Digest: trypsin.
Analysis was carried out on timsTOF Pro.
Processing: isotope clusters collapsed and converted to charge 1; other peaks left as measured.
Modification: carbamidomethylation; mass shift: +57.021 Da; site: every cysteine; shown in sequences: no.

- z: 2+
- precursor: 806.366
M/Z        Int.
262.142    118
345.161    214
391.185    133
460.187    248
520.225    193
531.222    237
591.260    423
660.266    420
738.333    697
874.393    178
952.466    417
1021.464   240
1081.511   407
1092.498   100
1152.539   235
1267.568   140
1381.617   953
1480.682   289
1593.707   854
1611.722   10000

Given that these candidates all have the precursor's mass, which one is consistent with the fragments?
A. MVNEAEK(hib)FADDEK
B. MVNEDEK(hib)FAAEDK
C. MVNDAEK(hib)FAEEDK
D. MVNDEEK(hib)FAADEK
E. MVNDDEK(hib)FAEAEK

Candidate C: MVNDAEK(hib)FAEEDK.

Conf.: fairly confident, 90%
Peaks accounted for: 1611.722 p; 1381.617 y11; 738.333 y6; 591.260 y5; 660.266 b6; 952.466 y7; 1081.511 y8; 1480.682 y12; 460.187 b4; 1021.464 b8; 531.222 b5; 1152.539 y9; 345.161 b3; 520.225 y4; 874.393 b7; 1267.568 y10; 391.185 y3; 262.142 y2; 1092.498 b9